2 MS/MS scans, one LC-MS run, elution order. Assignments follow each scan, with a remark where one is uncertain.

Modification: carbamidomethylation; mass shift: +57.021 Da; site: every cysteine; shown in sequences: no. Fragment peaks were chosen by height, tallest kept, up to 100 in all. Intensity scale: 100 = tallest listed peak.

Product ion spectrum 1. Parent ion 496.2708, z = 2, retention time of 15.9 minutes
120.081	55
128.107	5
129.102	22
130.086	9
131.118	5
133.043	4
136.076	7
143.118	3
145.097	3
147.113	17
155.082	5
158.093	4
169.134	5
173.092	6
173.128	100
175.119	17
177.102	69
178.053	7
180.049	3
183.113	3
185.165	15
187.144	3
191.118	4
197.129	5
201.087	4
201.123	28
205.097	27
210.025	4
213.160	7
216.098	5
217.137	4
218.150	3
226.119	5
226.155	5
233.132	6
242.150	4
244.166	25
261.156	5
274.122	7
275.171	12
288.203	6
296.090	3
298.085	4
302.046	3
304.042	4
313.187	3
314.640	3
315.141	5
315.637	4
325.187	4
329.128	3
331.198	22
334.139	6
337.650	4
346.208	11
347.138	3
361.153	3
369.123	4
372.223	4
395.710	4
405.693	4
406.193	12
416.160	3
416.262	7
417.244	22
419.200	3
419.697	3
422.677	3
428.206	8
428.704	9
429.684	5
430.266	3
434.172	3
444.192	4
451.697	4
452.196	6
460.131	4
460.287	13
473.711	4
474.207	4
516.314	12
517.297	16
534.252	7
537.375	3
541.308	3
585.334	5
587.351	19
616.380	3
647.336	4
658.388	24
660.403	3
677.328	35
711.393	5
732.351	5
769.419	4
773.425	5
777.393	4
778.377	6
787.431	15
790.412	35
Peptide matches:
  SIICSVSPK picked at isotope +1 (secure, 99%)
Cleavages seen: 7 of 8 | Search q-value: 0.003 | From protein: F-box/WD repeat-containing protein 12 (FBXW12, Q6X9E4) | Measured neutral mass: 990.527 Da (M+1 peak)
Matched peaks:
147.113  y(1)
244.166  y(2)
331.198  y(3)
430.266  y(4)
517.297  y(5)
677.328  y(6)
790.412  y(7)
395.710  y(7)++
201.123  b(2)
129.102  y(1)-H2O
130.086  y(1)-NH3
226.155  y(2)-H2O
313.187  y(3)-H2O
183.113  b(2)-H2O
173.128  a(2)
329.128  CSV-H2O internal
347.138  CSV internal
361.153  ICS internal
434.172  CSVS internal
133.043  C(cam) immonium

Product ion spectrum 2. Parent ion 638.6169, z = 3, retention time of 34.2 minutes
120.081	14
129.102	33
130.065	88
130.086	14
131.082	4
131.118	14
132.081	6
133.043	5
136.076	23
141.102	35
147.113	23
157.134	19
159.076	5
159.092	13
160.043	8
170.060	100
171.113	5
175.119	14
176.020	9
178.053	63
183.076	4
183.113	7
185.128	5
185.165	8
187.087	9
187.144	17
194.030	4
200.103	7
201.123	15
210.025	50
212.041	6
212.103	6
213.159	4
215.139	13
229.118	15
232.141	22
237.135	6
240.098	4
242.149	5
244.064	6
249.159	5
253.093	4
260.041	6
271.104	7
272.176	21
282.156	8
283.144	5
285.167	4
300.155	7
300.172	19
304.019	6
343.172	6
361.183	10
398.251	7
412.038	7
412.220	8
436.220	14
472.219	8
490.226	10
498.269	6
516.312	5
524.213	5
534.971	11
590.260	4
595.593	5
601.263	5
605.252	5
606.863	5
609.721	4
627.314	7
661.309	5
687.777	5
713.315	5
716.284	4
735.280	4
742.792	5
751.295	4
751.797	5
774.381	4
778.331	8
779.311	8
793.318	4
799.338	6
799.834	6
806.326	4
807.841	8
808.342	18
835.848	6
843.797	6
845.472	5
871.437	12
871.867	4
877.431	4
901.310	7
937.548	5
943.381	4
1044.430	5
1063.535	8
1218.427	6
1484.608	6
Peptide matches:
  LWIQRPGIYEDEEGR with an iron(III) ion in place of three protons (+52.911 Da); the site is not settled (favoured, 70%)
Measured neutral mass: 1912.829 Da
Matched peaks:
175.119  y(1)
232.141  y(2)
361.183  y(3)
490.226  y(4)
605.252  y(5)
751.295  y(12)++
807.841  y(13)++
300.172  b(2)
343.172  y(3)-H2O
472.219  y(4)-H2O
742.792  y(12)-NH3++
272.176  a(2)
136.076  Y immonium
159.092  W immonium
751.797  y(12)++ isotope

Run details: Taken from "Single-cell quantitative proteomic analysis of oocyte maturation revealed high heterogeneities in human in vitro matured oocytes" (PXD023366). This sample is of Homo sapiens origin. The protease here was trypsin. How were the spectra acquired? On Q Exactive HF, using HCD.